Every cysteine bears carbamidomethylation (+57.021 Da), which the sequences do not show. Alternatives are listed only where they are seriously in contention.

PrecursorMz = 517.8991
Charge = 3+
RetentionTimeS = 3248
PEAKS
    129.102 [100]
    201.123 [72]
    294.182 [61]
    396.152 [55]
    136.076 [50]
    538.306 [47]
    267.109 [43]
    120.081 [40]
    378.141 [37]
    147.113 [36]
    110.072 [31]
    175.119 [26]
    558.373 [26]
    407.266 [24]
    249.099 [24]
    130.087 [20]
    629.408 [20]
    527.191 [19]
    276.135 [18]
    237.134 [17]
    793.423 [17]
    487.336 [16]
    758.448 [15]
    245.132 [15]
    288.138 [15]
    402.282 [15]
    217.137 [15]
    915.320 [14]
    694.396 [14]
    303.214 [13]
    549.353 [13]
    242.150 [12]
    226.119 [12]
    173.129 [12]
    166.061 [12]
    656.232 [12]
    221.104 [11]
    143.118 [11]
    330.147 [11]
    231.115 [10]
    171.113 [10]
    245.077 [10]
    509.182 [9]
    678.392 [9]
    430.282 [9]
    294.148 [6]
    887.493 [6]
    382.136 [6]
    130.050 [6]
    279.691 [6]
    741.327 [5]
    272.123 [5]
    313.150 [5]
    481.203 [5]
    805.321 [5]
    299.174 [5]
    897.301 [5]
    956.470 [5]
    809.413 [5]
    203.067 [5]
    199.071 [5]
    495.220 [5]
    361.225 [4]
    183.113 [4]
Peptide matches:
1) EHEMESDGVMLFK, probability 0.99
Formula: C66H102N16O23S2 | Calculated mass: 1550.6745 Da | Precursor mass error: +0.6 ppm | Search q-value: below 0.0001 | Protein: Protein disulfide-isomerase (DPMN_032325, A0A9D4M3R1) | Neutral mass: 1550.675 Da
Annotation: 147.113 is y1 | 294.182 is y2 | 407.266 is y3 | 538.306 is y4 | 694.396 is y6 | 267.109 is b2 | 396.152 is b3 | 527.191 is b4 | 656.232 is b5 | 915.320 is b8 | 129.102 is y1-H2O | 130.087 is y1-NH3 | 249.099 is b2-H2O | 378.141 is b3-H2O | 509.182 is b4-H2O | 897.301 is b8-H2O | 203.067 is internal-SD | 217.137 is internal-ML-CO | 231.115 is internal-VM | 245.132 is internal-ML | 272.123 is internal-DGV | 288.138 is internal-GVM | 110.072 is imm. H | 120.081 is imm. F

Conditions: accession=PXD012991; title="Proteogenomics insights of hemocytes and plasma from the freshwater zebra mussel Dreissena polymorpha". The sample was sourced from Dreissena polymorpha. Digest: trypsin. The measurements were made on Q Exactive.